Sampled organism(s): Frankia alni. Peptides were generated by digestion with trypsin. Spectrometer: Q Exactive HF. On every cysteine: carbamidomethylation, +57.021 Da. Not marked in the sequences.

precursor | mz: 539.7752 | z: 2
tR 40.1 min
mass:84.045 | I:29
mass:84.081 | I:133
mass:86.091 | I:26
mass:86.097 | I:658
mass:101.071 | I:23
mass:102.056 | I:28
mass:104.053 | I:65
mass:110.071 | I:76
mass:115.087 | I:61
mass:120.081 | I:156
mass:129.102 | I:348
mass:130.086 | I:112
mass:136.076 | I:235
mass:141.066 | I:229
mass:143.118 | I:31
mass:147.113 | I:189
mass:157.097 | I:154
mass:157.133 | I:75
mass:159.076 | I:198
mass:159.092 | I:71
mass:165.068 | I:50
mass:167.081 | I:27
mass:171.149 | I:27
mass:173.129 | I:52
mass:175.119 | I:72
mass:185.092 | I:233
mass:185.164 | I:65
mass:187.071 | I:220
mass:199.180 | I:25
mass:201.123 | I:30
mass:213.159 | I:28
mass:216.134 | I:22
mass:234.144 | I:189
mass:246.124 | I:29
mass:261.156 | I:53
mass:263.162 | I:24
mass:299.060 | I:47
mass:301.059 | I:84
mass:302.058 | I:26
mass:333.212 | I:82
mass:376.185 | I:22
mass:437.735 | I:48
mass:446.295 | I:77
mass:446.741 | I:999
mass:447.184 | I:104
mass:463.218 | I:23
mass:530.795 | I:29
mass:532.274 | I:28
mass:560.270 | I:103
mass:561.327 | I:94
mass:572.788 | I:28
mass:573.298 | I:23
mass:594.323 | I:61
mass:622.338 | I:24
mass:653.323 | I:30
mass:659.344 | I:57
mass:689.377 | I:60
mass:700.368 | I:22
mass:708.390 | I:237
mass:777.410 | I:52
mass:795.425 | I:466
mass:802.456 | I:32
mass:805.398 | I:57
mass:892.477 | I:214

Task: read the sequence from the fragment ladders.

Precursor m/z 539.7752, charge 2+, neutral mass 1077.536 Da.

y series, read from the C-terminus, starting from water plus a proton (19.018):
y1 147.113: +128.095 = K
y2 234.144: +87.031 = S
y3 333.212: +99.068 = V
y4 446.295: +113.083 = L/I
y5 561.327: +115.032 = D
y6 708.390: +147.063 = F
y7 795.425: +87.035 = S
y8 892.477: +97.052 = P
Between the last y ion and the whole peptide (MH+): 186.07 = maybe W, or A + D, or E + G; order not shown

From these steps alone: [186.07 Da]PSFDLVSK. Each L may be isoleucine.

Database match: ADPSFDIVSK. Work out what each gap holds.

Gap 186.07 -> AD (186.064)
The whole peptide comes to 1077.534 Da, against 1077.536 measured.

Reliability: 0.99
Assigned peaks:
- 84.081: imm(K-NH3)
- 86.097: imm(L/I)
- 120.081: imm(F)
- 129.102: y1-H2O
- 130.086: y1-NH3
- 147.113: y1
- 157.097: internal PS-CO
- 159.076: a2
- 167.081: internal PS-H2O
- 185.092: internal PS
- 185.164: internal IV-CO
- 187.071: b2
- 213.159: internal IV
- 216.134: y2-H2O
- 234.144: y2
- 333.212: y3
- 376.185: internal FDI
- 437.735: y8-H2O(2+)
- 446.295: y4
- 446.741: y8(2+)
- 447.184: internal DPSF
- 463.218: internal SFDI
- 560.270: internal PSFDI
- 561.327: y5
- 708.390: y6
- 777.410: y7-H2O
- 795.425: y7
- 892.477: y8